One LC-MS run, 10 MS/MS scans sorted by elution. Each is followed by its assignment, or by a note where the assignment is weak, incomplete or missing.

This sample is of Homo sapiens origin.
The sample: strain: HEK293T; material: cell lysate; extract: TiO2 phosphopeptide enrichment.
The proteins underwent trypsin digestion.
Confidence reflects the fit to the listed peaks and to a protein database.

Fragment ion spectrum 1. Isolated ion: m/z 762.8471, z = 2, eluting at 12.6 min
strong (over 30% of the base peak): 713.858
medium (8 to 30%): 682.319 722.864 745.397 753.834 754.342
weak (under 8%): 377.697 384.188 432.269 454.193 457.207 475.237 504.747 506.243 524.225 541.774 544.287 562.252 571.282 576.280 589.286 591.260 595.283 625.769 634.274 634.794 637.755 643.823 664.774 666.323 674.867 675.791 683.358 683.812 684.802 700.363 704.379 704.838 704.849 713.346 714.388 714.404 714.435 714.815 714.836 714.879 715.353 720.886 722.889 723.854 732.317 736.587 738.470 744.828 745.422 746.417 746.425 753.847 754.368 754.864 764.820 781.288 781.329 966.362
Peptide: ASVSGPNS[+79.9663]PSETRR
Assignment confidence: 0.98
Monoisotopic mass: 1523.6729 Da; Bond coverage: 6 of 13; Protein: E3 ubiquitin-protein ligase Midline-1 (MID1, O15344); Taxon: Homo sapiens
Assignments: y_3 at 432.269, y_6 at 745.397, y_9^2+ at 562.252, y_11^2+ at 634.274, y_12^2+ at 683.812, b_13^2+ at 675.791, y_4-NH3 at 544.287, y_10-H3PO4^2+ at 541.774, y_11-NH3^2+ at 625.769, b_5-H2O at 384.188, b_7-H2O at 595.283, b_8-H3PO4 at 682.319, p-H3PO4^2+ at 713.858, internal PSETR at 571.282

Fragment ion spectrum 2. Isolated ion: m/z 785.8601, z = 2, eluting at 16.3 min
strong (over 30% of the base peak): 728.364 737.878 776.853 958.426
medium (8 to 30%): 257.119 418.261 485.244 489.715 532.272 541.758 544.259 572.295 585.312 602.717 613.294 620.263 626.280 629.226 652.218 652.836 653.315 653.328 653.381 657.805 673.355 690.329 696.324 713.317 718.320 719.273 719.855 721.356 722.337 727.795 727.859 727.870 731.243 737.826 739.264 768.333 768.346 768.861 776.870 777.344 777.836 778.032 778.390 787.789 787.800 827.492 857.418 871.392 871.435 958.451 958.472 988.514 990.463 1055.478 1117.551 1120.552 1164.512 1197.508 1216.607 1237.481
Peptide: QQVEQSSAS[+79.9663]QTGIK
Assignment confidence: 0.85
Also possible: QQVEQSSASQT[+79.9663]GIK - 0.05; QQVEQSS[+79.9663]ASQTGIK - 0.05
Positional isomers that this scan does not fully resolve.
Monoisotopic mass: 1569.7036 Da; Bond coverage: 6 of 13; Protein: Serine/threonine-protein kinase WNK1 (WNK1, Q9H4A3); Taxon: Homo sapiens
Assignments for the first candidate: y_4 at 418.261, y_6 at 713.317, y_8 at 871.392, y_9 at 958.426, y_12^2+ at 657.805, b_2 at 257.119, b_4 at 485.244, b_5 at 613.294, y_10-H3PO4 at 988.514, y_11-H3PO4 at 1117.551, y_11-H2O at 1197.508, y_12-H3PO4 at 1216.607, b_10-H3PO4 at 1055.478, b_11-NH3 at 1237.481, p-H2O^2+ at 776.853, p-NH3^2+ at 777.344

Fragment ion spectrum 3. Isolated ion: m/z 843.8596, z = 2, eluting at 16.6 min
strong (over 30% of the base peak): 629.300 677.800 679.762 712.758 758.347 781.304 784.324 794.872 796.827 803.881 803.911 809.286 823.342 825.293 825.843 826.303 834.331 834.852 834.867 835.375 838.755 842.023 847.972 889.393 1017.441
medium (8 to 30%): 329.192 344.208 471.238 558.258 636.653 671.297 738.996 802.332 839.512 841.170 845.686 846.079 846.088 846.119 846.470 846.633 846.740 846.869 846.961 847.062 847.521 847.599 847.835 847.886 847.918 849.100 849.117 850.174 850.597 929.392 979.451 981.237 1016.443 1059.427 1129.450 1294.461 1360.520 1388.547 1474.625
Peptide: GRGTGEAEEEY[+79.9663]VGPR
Assignment confidence: 0.90
Monoisotopic mass: 1685.7046 Da; Bond coverage: 5 of 14; Protein: Bystin (BYSL, Q13895); Taxon: Homo sapiens
Assignments: y_3 at 329.192, y_5 at 671.297, y_7 at 929.392, y_9 at 1129.450, b_6 at 558.258, b_7 at 629.300, b_8 at 758.347, b_10 at 1016.443, b_12^2+ at 679.762, p-H3PO4^2+ at 794.872, p-H2O^2+ at 834.852

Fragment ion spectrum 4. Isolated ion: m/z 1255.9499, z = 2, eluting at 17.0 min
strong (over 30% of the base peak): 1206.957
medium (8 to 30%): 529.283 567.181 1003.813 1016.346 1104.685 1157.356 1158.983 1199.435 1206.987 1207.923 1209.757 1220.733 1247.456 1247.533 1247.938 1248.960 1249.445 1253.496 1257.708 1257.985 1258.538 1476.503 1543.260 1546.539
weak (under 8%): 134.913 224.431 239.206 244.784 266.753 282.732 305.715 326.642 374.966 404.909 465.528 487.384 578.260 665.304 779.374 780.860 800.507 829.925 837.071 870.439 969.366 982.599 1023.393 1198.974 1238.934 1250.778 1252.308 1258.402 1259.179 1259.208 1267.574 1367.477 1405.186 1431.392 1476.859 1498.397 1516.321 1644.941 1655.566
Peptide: NGS[+79.9663]LDS[+79.9663]PGKQDTEEDEEEDEK
Assignment confidence: 0.55
Also possible: NGS[+79.9663]LDSPGKQDT[+79.9663]EEDEEEDEK - 0.05
Positional isomers that this scan does not fully resolve.
Assignments for the first candidate: y_11 at 1367.477, b_5 at 567.181, b_9 at 1016.346, p-H3PO4^2+ at 1206.957, p-NH3^2+ at 1247.456

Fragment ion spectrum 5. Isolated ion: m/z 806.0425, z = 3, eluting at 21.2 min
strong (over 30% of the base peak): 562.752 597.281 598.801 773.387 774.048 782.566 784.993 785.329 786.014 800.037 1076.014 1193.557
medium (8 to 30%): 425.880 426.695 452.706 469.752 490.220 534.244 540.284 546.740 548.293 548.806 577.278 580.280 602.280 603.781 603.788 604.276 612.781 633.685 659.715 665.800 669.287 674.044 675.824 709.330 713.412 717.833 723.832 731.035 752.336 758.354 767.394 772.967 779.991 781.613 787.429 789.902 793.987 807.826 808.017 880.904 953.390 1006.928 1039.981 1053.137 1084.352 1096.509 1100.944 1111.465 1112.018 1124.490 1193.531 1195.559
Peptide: EHASIDAQSGAGVPNPSTSAS[+79.9663]PKK
Assignment confidence: 0.50
Also possible: EHASIDAQSGAGVPNPSTS[+79.9663]ASPKK - 0.15; EHASIDAQSGAGVPNPS[+79.9663]TSASPKK - 0.15; EHASIDAQSGAGVPNPST[+79.9663]SASPKK - 0.05
Positional isomers that this scan does not fully resolve.
Protein: NAD-dependent protein deacetylase sirtuin-2 (SIRT2, Q8IXJ6); Taxon: Homo sapiens
Assignments for the first candidate: y_10 at 1096.509, y_11 at 1193.557, y_11^2+ at 597.281, y_21^2+ at 1039.981, b_8^2+ at 426.695, b_11^2+ at 534.244, b_12 at 1124.490, b_12^2+ at 562.752, b_15^2+ at 717.833, y_8-H3PO4 at 787.429, y_11-H3PO4^2+ at 548.293, b_13-NH3^2+ at 603.781, b_15-NH3^2+ at 709.330, p-H3PO4^3+ at 773.387, p-H2O^3+ at 800.037

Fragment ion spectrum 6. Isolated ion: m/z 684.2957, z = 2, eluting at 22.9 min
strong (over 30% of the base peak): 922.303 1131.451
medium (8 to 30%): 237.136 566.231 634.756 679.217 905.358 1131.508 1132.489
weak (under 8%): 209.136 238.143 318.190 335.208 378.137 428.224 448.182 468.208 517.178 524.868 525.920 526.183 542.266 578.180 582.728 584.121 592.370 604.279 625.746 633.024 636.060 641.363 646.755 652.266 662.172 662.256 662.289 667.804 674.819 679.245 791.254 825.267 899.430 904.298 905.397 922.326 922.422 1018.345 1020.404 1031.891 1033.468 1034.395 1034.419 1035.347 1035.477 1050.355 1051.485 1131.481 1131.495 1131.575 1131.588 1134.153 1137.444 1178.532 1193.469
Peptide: VHPETY[+79.9663]EWAR
Assignment confidence: 0.98
Monoisotopic mass: 1366.5707 Da; Bond coverage: 5 of 9; Protein: Transcription elongation factor SPT6 (SUPT6H, Q7KZ85); Taxon: Homo sapiens
Assignments: y_6 at 905.358, y_7 at 1034.395, y_8 at 1131.451, y_8^2+ at 566.231, y_9^2+ at 634.756, b_2 at 237.136, b_9 at 1193.469, y_9-H2O^2+ at 625.746

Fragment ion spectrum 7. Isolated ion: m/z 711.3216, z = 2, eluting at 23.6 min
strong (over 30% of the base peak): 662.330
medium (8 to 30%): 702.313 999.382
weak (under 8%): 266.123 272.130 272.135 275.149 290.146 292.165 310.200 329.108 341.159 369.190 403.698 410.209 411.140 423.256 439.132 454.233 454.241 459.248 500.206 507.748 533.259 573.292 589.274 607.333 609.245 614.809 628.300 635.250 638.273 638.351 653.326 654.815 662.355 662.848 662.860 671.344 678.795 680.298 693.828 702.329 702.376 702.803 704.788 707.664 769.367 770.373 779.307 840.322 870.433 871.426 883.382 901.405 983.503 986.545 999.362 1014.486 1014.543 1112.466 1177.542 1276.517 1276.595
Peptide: RDS[+79.9663]LTGSSDLYK
Assignment confidence: 0.99
Monoisotopic mass: 1420.6235 Da; Bond coverage: 7 of 11; Protein: Pumilio homolog 1 (PUM1, Q14671); Taxon: Homo sapiens
Assignments: y_3 at 423.256, y_7 at 769.367, y_8 at 870.433, y_9 at 983.503, b_2 at 272.135, b_3 at 439.132, b_9 at 999.382, b_10 at 1112.466, b_11^2+ at 638.273, y_2-H2O at 292.165, b_3-H3PO4 at 341.159, b_4-H3PO4 at 454.241, b_5-H2O at 635.250, b_7-H2O at 779.307, b_9-H3PO4 at 901.405, b_10-H3PO4 at 1014.486, b_10-H3PO4^2+ at 507.748, b_11-H3PO4 at 1177.542, b_11-H3PO4^2+ at 589.274, a_3 at 411.140, p-H3PO4^2+ at 662.330, p-H2O^2+ at 702.313, p-NH3^2+ at 702.803

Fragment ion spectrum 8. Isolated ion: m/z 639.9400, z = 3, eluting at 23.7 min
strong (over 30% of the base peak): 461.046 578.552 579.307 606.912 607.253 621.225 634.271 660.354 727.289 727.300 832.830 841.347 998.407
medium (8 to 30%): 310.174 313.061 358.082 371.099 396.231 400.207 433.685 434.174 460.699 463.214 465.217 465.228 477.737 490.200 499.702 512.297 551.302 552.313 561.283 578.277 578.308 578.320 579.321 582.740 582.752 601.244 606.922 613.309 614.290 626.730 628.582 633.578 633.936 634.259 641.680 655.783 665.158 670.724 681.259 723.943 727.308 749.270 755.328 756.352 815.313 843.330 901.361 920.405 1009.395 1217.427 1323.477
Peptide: VHNNIVY[+79.9663]NEY[+79.9663]ISHR
Assignment confidence: 0.99
Monoisotopic mass: 1916.7972 Da; Bond coverage: 8 of 13; Protein: DNA/RNA-binding protein KIN17 (KIN, O60870); Taxon: Homo sapiens
Assignments: y_4 at 512.297, y_5 at 755.328, y_7 at 998.407, y_7^2+ at 499.702, y_8^2+ at 621.225, y_10^2+ at 727.300, y_12^2+ at 841.347, y_13^3+ at 606.922, b_4 at 465.217, b_5 at 578.308, b_7 at 920.405, b_7^2+ at 460.699, y_6-H2O^2+ at 433.685, y_6-NH3^2+ at 434.174, y_9-NH3 at 1323.477, y_12-NH3^2+ at 832.830, y_13-NH3^2+ at 901.361, b_5-NH3 at 561.283, b_6-NH3 at 660.354, p-H2O^3+ at 633.936, p-NH3^3+ at 634.259

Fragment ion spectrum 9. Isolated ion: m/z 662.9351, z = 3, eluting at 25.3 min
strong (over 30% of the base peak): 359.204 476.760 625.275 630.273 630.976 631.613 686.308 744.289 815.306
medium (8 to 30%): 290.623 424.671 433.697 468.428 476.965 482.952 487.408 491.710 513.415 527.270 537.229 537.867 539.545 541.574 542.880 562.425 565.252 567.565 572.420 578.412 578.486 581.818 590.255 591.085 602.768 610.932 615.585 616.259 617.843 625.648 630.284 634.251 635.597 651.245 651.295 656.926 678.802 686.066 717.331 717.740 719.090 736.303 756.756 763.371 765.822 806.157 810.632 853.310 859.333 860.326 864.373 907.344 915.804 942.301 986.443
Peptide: SGKY[+79.9663]DLDFKS[+79.9663]PDDPSR
Assignment confidence: 0.85
Monoisotopic mass: 1985.7809 Da; Bond coverage: 7 of 15; Protein: Alpha-enolase (ENO1, P06733); Taxon: Homo sapiens
Assignments: y_3 at 359.204, y_6 at 686.308, y_7 at 853.310, y_11^2+ at 678.802, y_12^2+ at 736.303, b_6 at 744.289, b_7 at 859.333, b_10^2+ at 651.245, b_13-H3PO4^2+ at 765.822, p-H3PO4^3+ at 630.273, p-H2O^3+ at 656.926

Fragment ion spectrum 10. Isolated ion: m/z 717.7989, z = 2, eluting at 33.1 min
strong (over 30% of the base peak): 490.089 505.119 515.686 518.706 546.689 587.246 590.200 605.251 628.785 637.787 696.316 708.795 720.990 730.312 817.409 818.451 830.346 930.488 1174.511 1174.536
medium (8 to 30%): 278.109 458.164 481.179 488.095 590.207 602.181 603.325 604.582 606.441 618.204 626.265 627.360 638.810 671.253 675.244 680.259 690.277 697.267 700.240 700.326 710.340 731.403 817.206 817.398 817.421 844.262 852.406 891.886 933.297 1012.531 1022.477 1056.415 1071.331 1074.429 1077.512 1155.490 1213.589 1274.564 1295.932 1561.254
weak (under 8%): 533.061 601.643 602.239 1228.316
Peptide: C[+57.0215]TY[+79.9663]LVLDEADR
Assignment confidence: 0.90
Monoisotopic mass: 1433.5898 Da; Bond coverage: 5 of 10; Protein: Probable ATP-dependent RNA helicase DDX17 (DDX17, Q92841); Taxon: Homo sapiens
Assignments: y_5 at 605.251, y_7 at 817.409, y_8 at 930.488, y_10 at 1274.564, y_10^2+ at 637.787, b_3 at 505.119, b_4 at 618.204, b_6 at 830.346, b_8 at 1074.429, y_5-H2O at 587.246, y_6-H2O at 700.326, y_9-H2O at 1155.490, y_10-H2O^2+ at 628.785, b_8-H2O at 1056.415, a_4 at 590.207, p-H2O^2+ at 708.795